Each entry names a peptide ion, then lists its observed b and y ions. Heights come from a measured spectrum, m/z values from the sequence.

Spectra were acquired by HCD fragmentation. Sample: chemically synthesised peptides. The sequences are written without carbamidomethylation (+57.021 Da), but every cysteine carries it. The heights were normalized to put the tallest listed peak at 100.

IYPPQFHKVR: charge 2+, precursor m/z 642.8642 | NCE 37
456.26 100% (y7^2)
504.79 99% (y8^2)
911.52 81% (y7)
1008.57 62% (y8)
686.41 41% (y5)
814.47 26% (y6)
175.12 23% (y1)
539.34 19% (y4)
402.28 11% (y3)
277.15 10% (b2)
407.74 9% (y6^2)
274.19 7% (y2)
343.71 4% (y5^2)
586.32 2% (y9^2)

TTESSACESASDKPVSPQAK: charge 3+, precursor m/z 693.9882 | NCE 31
939.43 100% (y18^2)
874.91 99% (y17^2)
203.10 62% (b2)
831.39 49% (y16^2)
752.36 46% (y14^2)
726.41 45% (y7)
787.88 44% (y15^2)
443.26 29% (y4)
530.29 17% (y5)
607.82 15% (y12^2)
672.34 15% (y13^2)
1056.57 14% (y10)
854.51 12% (y8)
1214.64 11% (y12)
989.95 9% (y19^2)
1127.61 8% (y11)
218.15 7% (y2)
1343.68 7% (y13)
147.11 7% (y1)
332.15 6% (b3)
363.71 5% (y7^2)
969.54 5% (y9)
427.76 4% (y8^2)
564.31 4% (y11^2)
528.79 3% (y10^2)
419.18 3% (b4)
1503.71 2% (y14)
485.27 2% (y9^2)
629.36 2% (y6)
1024.39 2% (b10)
346.21 2% (y3)

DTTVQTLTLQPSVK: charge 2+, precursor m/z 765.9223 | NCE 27
430.27 100% (y4)
1114.65 54% (y10)
772.46 46% (y7)
986.59 44% (y9)
885.54 27% (y8)
318.13 27% (b3)
558.32 23% (y5)
217.08 20% (b2)
671.41 19% (y6)
417.20 18% (b4)
147.11 10% (y1)
646.30 7% (b6)
545.26 6% (b5)
1213.72 6% (y11)
557.83 5% (y10^2)
759.39 4% (b7)
333.21 4% (y3)
246.18 3% (y2)
1314.76 3% (y12)
860.44 2% (b8)
607.36 2% (y11^2)
973.52 1% (b9)
1101.58 1% (b10)
443.27 1% (y8^2)
386.73 1% (y7^2)

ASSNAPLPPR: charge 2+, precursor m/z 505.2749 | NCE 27
579.36 100% (y5)
369.22 30% (y3)
431.19 17% (b5)
650.40 12% (y6)
290.18 8% (y5^2)
851.47 8% (y8)
360.15 7% (b4)
764.44 6% (y7)
159.08 4% (b2)
482.31 4% (y4)
641.33 3% (b7)
272.17 2% (y2)
175.12 2% (y1)
325.70 2% (y6^2)
528.24 1% (b6)
938.51 1% (y9)
426.24 1% (y8^2)
835.43 1% (b9)
469.76 1% (y9^2)
382.72 1% (y7^2)
738.38 1% (b8)
246.11 1% (b3)

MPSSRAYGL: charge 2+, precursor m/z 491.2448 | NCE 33
850.44 100% (y8)
753.39 75% (y7)
425.72 63% (y8^2)
666.36 15% (y6)
189.12 7% (y2)
132.10 5% (y1)
229.10 3% (b2)
793.37 2% (b7)
579.32 2% (y5)
559.27 1% (b5)
352.19 1% (y3)
630.30 1% (b6)
316.13 1% (b3)

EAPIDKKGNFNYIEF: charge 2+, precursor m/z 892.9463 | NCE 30
792.91 100% (y13^2)
201.09 49% (b2)
689.34 34% (b12^2)
298.14 33% (b3)
745.89 30% (b13^2)
295.13 29% (y2)
810.41 27% (b14^2)
1374.67 24% (y11)
166.09 22% (y1)
1259.64 20% (y10)
1131.55 20% (y9)
828.43 18% (y14^2)
408.21 16% (y3)
1214.62 14% (b11)
1377.68 14% (b12)
607.81 13% (b11^2)
1100.57 12% (b10)
1490.76 10% (b13)
1584.81 9% (y13)
411.22 9% (b4)
1487.75 7% (y12)
526.25 7% (b5)
571.28 6% (y4)

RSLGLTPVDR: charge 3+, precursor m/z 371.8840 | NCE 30
486.27 100% (y4)
527.33 64% (b5)
414.25 60% (b4)
243.64 38% (y4^2)
175.12 37% (y1)
389.21 32% (y3)
290.15 13% (y2)
244.14 10% (b2)
628.38 7% (b6)
314.69 7% (b6^2)
587.31 5% (y5)
357.22 4% (b3)
294.16 2% (y5^2)
195.11 1% (y3^2)

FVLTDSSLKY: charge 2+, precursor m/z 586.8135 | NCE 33
926.48 100% (y8)
247.14 64% (b2)
813.40 47% (y7)
310.18 34% (y2)
712.35 18% (y6)
597.32 17% (y5)
182.08 12% (y1)
1025.55 9% (y9)
423.26 7% (y3)
510.29 5% (y4)
360.23 5% (b3)
461.28 1% (b4)
576.30 1% (b5)

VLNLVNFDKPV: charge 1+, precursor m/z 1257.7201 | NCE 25
1043.59 100% (b9)
440.29 96% (b4)
915.49 84% (b8)
539.36 77% (b5)
800.47 75% (b7)
719.37 61% (y6)
653.40 46% (b6)
327.20 44% (b3)
605.33 32% (y5)
343.23 27% (y3)
1045.57 13% (y9)
818.44 11% (y7)

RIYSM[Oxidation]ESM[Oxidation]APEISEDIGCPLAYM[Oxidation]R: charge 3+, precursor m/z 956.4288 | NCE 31
1101.47 100% (b9)
983.44 98% (y8)
766.39 86% (y6)
556.25 37% (y4)
1327.57 34% (b11)
1030.43 33% (b8)
926.42 31% (y7)
485.22 24% (y3)
383.70 20% (y6^2)
322.15 19% (y2)
1096.53 17% (y9)
664.29 16% (b11^2)
1440.65 16% (b12)
1211.55 15% (y10)
796.37 14% (b6)
175.12 14% (y1)
1340.60 12% (y11)
720.83 12% (b12^2)
1540.71 10% (y13)
515.72 10% (b8^2)
669.34 9% (y5)

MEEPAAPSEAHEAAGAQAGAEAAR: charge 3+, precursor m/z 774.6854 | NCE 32
847.40 100% (y18^2)
261.09 87% (b2)
966.96 80% (y21^2)
645.33 35% (y7)
1043.52 34% (y12)
901.45 33% (y10)
574.29 30% (y6)
390.13 28% (b3)
882.92 27% (y19^2)
972.49 26% (y11)
1172.57 24% (y13)
918.44 21% (y20^2)
1309.62 18% (y14)
773.39 16% (y8)
655.32 15% (y14^2)
175.12 13% (y1)
323.17 11% (y7^2)
317.19 10% (y3)
844.43 10% (y9)
690.83 8% (y15^2)
629.26 7% (b6)
798.87 6% (y17^2)
446.24 6% (y4)
1031.48 6% (y22^2)
1693.79 6% (y18)
1380.66 6% (y15)
755.36 6% (y16^2)
517.27 5% (y5)
246.16 2% (y2)
1596.74 2% (y17)
487.19 2% (b4)
558.22 2% (b5)
1096.00 2% (y23^2)
1509.70 2% (y16)
259.14 1% (y5^2)

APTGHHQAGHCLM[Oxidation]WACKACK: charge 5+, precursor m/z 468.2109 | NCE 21
169.10 100% (b2)
448.53 70% (y10^3)
536.90 44% (y13^3)
672.29 41% (y10^2)
535.73 40% (y8^2)
332.16 34% (b10^3)
464.23 33% (b5)
625.27 29% (y15^3)
462.21 29% (y7^2)
579.59 28% (y14^3)
592.27 28% (y9^2)
497.73 25% (b10^2)
666.31 25% (y5)
378.18 24% (y3)
689.97 17% (y17^3)
301.15 15% (b6^2)
147.11 13% (y1)
723.65 13% (y18^3)
385.50 12% (b11^3)
308.48 12% (y7^3)
365.17 11% (b7^2)
557.91 11% (b15^3)
506.28 10% (y4)
270.14 9% (b3)
307.14 9% (y2)
534.23 9% (b14^3)
601.28 9% (b6)
472.21 9% (b13^3)
513.22 9% (y12^3)
333.66 8% (y5^2)
423.20 8% (b12^3)